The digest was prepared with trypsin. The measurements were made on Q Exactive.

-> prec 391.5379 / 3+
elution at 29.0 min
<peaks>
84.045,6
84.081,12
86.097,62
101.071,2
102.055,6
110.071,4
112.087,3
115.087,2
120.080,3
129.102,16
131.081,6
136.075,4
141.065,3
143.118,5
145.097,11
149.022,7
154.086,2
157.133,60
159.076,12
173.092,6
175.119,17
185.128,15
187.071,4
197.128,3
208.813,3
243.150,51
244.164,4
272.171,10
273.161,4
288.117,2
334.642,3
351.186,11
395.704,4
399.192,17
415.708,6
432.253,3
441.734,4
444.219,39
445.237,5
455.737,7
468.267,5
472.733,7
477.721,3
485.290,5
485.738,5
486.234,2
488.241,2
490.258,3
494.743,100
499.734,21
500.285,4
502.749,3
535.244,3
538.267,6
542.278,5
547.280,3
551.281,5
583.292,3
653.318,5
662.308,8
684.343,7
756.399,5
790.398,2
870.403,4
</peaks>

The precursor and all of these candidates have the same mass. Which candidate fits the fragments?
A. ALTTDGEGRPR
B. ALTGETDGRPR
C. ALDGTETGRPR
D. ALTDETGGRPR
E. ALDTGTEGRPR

B

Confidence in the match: confident, 99%
Labelled peaks: 494.743 (y9^2), 86.097 (immonium L/I), 157.133 (a2), 243.150 (y4^2), 444.219 (y8^2), 175.119 (y1), 185.128 (b2), 159.076 (int TG), 351.186 (y6^2), 272.171 (y2), 684.343 (y6-NH3), 415.708 (y7^2), 102.055 (immonium E), 84.045 (immonium E-H2O), 131.081 (int TG-CO), 468.267 (y4-NH3), 485.290 (y4), 485.738 (y9-H2O^2), 542.278 (y10-H2O^2), 551.281 (y10^2), 870.403 (y8-NH3), 187.071 (int GE), 141.065 (int TG-H2O), 583.292 (y5-NH3), 112.087 (immonium R-NH3), 288.117 (int TGE), 486.234 (y9-NH3^2)
Likely interfering peptide: VADVKDDGVTR (3+), giving 432.253 (y4), 547.280 (y5), 662.308 (y6), 790.398 (y7)